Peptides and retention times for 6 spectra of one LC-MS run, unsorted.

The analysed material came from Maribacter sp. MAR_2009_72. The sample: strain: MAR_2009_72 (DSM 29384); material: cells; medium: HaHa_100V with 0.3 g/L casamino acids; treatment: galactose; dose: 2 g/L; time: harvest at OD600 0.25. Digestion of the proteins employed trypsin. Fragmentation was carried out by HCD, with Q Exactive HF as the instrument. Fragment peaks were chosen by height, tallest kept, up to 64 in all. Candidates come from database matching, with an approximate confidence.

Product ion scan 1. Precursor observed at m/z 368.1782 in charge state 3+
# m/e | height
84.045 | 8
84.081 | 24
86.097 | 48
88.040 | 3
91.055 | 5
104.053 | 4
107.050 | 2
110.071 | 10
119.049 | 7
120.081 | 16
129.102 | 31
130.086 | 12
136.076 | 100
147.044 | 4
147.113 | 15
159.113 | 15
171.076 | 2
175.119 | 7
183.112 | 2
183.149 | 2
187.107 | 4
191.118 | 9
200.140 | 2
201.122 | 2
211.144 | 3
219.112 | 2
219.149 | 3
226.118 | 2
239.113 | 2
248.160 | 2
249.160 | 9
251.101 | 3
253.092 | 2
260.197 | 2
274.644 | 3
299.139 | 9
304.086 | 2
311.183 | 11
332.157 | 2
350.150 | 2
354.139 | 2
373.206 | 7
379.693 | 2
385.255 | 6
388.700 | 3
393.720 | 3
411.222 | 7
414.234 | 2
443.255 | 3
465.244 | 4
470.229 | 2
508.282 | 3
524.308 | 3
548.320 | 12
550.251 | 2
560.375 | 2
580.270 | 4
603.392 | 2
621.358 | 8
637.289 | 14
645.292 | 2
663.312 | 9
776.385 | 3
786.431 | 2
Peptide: YYLDHTYK, probability 0.99
Fragment ions:
ion	m/z
immonium Y	136.076
immonium L/I	86.097
y(1)-H2O	129.102
immonium K-NH3	84.081
y(1)	147.113
y(1)-NH3	130.086
immonium H	110.071
a(2)	299.139
y(5)	663.312
y(3)	411.222
y(6)(2+)	388.700
y(4)(2+)	274.644
y(6)	776.385
immonium D	88.040
internal DHT	354.139
internal DH	253.092
y(6)-H2O(2+)	379.693
y(7)(2+)	470.229
y(5)(2+)	332.157
internal HT	239.113
y(5)-H2O	645.292
RT: 28.9 min

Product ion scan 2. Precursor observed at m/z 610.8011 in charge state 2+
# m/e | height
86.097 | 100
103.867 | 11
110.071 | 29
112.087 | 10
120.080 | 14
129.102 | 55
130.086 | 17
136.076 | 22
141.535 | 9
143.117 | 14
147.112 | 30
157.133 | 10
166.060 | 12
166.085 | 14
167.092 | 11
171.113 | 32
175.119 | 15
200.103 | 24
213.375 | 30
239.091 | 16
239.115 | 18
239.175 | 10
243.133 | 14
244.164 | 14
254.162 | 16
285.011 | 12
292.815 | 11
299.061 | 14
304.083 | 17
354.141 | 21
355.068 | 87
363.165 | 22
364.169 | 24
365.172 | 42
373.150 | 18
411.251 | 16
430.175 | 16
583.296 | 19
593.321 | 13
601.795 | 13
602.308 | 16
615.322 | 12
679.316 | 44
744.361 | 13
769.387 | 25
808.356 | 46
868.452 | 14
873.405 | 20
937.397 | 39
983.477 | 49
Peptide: VAIEEGSNM[+15.9949]VR, probability 0.99
Fragment ions:
ion	m/z
immonium L/I	86.097
y(7)	808.356
y(6)	679.316
y(8)	937.397
b(2)	171.113
y(8)-CH4SO	873.405
y(1)	175.119
a(2)	143.117
prec-H2O(2+)	601.795
y(7)-CH4SO	744.361
y(6)-CH4SO	615.322
immonium R-NH3	112.087
RT: 24.6 min

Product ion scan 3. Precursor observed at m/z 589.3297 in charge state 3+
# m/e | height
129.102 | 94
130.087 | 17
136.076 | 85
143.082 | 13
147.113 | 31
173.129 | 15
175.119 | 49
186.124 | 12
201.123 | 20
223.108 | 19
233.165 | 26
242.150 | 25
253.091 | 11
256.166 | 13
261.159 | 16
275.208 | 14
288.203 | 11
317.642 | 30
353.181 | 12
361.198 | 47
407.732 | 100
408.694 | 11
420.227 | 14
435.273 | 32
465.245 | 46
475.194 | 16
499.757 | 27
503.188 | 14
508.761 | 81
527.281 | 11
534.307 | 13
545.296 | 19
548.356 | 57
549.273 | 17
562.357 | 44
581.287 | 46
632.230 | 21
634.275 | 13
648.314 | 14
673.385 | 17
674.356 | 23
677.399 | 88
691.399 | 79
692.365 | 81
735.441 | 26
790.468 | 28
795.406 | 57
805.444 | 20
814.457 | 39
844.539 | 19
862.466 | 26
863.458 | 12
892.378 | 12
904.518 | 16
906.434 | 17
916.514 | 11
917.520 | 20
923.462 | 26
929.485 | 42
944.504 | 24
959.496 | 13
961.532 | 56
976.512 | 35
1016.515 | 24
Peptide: KSLESFLGNVESSLKK, probability 0.99
Fragment ions:
ion	m/z
y(1)-H2O	129.102
b(6)	692.365
y(6)	691.399
y(9)	961.532
y(5)	562.357
b(9)	976.512
y(1)	147.113
y(7)	790.468
b(8)	862.466
y(9)-NH3	944.504
b(6)-H2O	674.356
b(7)	805.444
b(5)	545.296
y(1)-NH3	130.087
y(6)-H2O	673.385
y(8)	904.518
y(2)	275.208
b(5)-H2O	527.281
RT: 55.5 min

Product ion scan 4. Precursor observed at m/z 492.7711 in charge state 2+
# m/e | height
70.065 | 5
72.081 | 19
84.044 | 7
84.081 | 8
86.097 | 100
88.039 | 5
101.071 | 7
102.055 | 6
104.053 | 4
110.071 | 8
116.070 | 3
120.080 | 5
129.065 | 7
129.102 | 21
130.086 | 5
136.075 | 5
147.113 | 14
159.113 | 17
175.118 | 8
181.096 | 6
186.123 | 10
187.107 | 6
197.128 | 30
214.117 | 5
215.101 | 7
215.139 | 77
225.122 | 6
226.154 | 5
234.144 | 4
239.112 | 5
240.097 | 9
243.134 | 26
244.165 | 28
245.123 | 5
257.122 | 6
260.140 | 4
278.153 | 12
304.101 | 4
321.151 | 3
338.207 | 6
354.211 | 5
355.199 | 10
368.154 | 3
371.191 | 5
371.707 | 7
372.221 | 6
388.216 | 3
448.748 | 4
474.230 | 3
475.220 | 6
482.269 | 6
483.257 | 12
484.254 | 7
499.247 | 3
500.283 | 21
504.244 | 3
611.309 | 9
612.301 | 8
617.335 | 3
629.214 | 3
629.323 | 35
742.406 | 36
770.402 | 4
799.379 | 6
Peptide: EILEQQPK, probability 0.85; alternatively EIIEQQPK, probability 0.15
Mass alone cannot separate the I and L versions.
Fragment ions under the best match:
ion	m/z
immonium L/I	86.097
a(2)	215.139
y(6)	742.406
y(5)	629.323
y(2)	244.165
b(2)	243.134
y(1)-H2O	129.102
y(4)	500.283
y(1)	147.113
y(4)-NH3	483.257
y(3)-NH3	355.199
y(5)-H2O	611.309
immonium K-NH3	84.081
y(5)-NH3	612.301
immonium E-H2O	84.044
immonium Q	101.071
y(6)(2+)	371.707
prec-NH3(2+)	484.254
y(4)-H2O	482.269
b(3)-H2O	338.207
b(2)-H2O	225.122
internal QQ	257.122
a(1)	102.055
y(3)	372.221
y(2)-H2O	226.154
y(1)-NH3	130.086
immonium P	70.065
internal LEQ	371.191
y(3)-H2O	354.211
internal LEQQ	499.247
RT: 24.2 min

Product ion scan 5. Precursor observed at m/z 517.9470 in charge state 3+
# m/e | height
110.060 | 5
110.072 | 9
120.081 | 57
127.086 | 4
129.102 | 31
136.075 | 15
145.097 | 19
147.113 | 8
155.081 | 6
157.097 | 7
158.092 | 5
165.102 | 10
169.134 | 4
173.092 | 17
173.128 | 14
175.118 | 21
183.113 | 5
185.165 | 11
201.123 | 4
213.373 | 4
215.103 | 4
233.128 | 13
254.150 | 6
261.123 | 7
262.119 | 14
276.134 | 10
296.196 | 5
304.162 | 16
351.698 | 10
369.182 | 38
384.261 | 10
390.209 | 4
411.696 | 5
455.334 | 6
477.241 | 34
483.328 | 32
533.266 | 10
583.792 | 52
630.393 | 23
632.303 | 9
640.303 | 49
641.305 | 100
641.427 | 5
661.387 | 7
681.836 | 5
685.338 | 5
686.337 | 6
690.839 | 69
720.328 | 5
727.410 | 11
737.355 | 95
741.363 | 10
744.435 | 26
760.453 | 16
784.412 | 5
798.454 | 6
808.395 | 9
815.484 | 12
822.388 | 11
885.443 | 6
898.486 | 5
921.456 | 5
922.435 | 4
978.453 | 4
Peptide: KGVVVFNAPYSNTR, probability 0.99
Fragment ions:
ion	m/z
y(6)	737.355
immonium F	120.081
y(5)	640.303
y(6)(2+)	369.182
y(4)	477.241
b(5)	483.328
internal GV-CO	129.102
b(7)	744.435
b(6)	630.393
y(1)	175.118
immonium Y	136.075
internal FN	262.119
internal PY-CO	233.128
b(7)-NH3	727.410
b(4)	384.261
y(7)	808.395
internal GV	157.097
internal PY	261.123
b(8)-NH3	798.454
a(5)	455.334
y(6)-NH3	720.328
y(1)-NH3	158.092
y(3)	390.209
y(8)	922.435
RT: 35.7 min

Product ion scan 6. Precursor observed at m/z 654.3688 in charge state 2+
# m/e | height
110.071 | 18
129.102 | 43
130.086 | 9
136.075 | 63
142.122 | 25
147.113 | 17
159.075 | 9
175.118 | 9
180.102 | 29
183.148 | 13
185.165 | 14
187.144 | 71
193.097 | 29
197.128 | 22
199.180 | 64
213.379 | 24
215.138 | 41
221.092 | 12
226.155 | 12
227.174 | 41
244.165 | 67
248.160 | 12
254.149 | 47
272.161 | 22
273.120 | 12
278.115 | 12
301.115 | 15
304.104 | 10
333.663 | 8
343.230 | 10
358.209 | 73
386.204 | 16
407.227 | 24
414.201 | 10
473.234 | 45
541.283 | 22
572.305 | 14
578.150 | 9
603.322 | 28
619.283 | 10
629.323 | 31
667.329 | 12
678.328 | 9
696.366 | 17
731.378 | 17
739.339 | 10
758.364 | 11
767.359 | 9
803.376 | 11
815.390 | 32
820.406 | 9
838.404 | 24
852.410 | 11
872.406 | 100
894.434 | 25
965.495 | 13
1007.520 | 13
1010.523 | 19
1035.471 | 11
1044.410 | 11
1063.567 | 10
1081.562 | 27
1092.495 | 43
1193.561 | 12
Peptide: ILASNLHTDVPK, probability 0.99
Fragment ions:
ion	m/z
y(2)	244.165
a(2)	199.180
internal LAS-H2O	254.149
y(1)-H2O	129.102
b(2)	227.174
y(10)	1081.562
internal LAS	272.161
y(10)(2+)	541.283
y(9)	1010.523
immonium H	110.071
y(1)	147.113
y(6)	696.366
internal LASN	386.204
b(11)-H2O(2+)	572.305
b(9)	965.495
y(2)-H2O	226.155
internal ASN	273.120
y(3)	343.230
y(1)-NH3	130.086
RT: 30.5 min